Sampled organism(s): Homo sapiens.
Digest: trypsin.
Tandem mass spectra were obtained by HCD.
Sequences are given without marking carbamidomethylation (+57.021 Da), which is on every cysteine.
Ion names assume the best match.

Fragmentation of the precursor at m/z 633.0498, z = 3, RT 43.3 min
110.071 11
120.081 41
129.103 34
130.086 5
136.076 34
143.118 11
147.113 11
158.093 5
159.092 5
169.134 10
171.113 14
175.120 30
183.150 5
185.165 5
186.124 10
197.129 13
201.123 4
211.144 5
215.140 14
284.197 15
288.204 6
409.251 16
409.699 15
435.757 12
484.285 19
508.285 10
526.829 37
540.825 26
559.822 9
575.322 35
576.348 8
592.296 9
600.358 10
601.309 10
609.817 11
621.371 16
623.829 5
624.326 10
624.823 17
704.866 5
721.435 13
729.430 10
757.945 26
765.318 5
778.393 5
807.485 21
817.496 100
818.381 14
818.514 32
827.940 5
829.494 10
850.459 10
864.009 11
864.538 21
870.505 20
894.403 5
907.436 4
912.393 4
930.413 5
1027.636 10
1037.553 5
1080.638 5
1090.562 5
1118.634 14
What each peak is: {"y1": 175.120, "y4": 508.285, "y5": 621.371, "y7": 817.496, "y7^2+": 409.251, "y9": 1027.636, "y12^2+": 729.430, "y13^2+": 757.945, "y14^2+": 807.485, "y15^2+": 864.009, "y15^3+": 576.348, "b2": 171.113, "b3": 284.197, "b8": 870.505, "b8^2+": 435.757, "b9^2+": 484.285, "b10": 1080.638, "b10^2+": 540.825, "y1-17": 158.093, "a2": 143.118, "PV-28 internal": 169.134, "PL-28 internal": 183.150, "PV internal": 197.129, "PL internal": 211.144, "H immonium": 110.071, "Y immonium": 136.076}
Top hit: VALVGHRHPLPVLAYVR
How sure: 0.99
PTMs: none; Calculated mass: 1896.1210 Da; Precursor error: +3.5 ppm; Intensity explained: 50%; Backbone bonds with an ion: 10 of 16; Protein match: Hyaluronidase-3 (HYAL3, O43820); Position in protein: 270-286; Precursor neutral mass: 1896.128 Da; Order taken from the database: V1-A2, H6-H8, P11-V12, A14-V16